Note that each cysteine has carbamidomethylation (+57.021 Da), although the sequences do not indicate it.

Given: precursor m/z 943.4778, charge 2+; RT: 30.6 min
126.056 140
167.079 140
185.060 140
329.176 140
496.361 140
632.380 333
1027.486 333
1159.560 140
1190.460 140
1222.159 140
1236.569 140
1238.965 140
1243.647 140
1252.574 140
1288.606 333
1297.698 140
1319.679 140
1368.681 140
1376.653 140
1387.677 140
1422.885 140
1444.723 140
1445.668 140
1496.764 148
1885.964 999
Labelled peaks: b3 (329.176); y8 (1027.486); y10 (1288.606); b12 (1368.681); y11 (1387.677)
Rank 1: SQLLGVNFFYAQNEKQ
Confidence: good
PTMs: none; Elemental formula: C86H128N22O26; Calculated monoisotopic mass: 1884.9370 Da; Matched intensity: 22%; Backbone bonds with an ion: 5 of 15; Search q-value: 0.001; Measured neutral mass: 1884.941 Da

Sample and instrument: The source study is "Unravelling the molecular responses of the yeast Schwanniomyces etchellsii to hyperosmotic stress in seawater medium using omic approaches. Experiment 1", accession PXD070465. Sample conditions: organism: Schwanniomyces etchellsii; strain: CECT 11406; material: yeast cells. Enzyme used for proteolysis: trypsin. Note that the instrument was TripleTOF 6600+.